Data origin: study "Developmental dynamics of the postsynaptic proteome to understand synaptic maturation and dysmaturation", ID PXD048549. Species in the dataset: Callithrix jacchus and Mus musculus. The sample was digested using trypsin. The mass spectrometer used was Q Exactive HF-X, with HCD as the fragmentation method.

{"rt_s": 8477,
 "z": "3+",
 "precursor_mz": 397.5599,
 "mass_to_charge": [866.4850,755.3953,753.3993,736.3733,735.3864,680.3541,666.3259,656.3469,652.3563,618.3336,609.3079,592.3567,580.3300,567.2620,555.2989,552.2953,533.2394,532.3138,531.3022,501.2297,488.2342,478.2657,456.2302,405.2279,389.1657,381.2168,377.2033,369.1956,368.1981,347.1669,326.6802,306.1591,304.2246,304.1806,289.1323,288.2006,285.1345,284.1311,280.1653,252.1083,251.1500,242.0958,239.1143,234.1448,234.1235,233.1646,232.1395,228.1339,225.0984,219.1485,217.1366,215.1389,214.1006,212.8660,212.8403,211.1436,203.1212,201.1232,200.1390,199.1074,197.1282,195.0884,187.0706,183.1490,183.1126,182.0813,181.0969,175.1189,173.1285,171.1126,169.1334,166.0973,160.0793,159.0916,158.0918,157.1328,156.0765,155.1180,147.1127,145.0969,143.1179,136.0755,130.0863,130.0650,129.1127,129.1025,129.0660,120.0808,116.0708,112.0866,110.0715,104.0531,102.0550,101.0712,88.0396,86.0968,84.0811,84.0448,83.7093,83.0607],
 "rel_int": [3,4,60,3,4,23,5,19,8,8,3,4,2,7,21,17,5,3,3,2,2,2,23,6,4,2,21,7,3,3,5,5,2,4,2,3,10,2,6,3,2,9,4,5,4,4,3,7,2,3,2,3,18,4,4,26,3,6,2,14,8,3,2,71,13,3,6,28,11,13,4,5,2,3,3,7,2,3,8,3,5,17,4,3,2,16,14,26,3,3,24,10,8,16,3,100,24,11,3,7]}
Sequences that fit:
* GAVPLPTVSGHR | 0.99
Modified residues: none; Elemental formula: C52H87N17O15; Theoretical neutral mass: 1189.6568 Da; Precursor error: +0.9 ppm; Share of listed intensity explained: 39%; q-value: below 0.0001; From protein: Microtubule associated protein 1A (MAP1A, F7HYN0); Protein positions: 748-759; Species: Callithrix jacchus; Measured neutral mass: 1189.658 Da; Residues whose order the peaks leave open: G1-A2, G10-H11
Ions assigned:
- 86.0968: immonium L/I
- 753.3993: y7
- 175.1189: y1
- 110.0715: immonium H
- 456.2302: y4
- 555.2989: y5
- 377.2033: y7^2
- 656.3469: y6
- 101.0712: a2
- 129.0660: b2
- 369.1956: y3
- 228.1339: b3
- 735.3864: y7-H2O
- 158.0918: y1-NH3
- 736.3733: y7-NH3
- 112.0866: immonium R-NH3
- 866.4850: y8
- 368.1981: y7-H2O^2
- 200.1390: a3
- 129.1127: immonium R
Further peaks fit a co-eluting peptide: KNEEVMTHSGLWR/4 at m/z 397.45, with b4 501.2297, y4 531.3022, y5 618.3336, y6 755.3953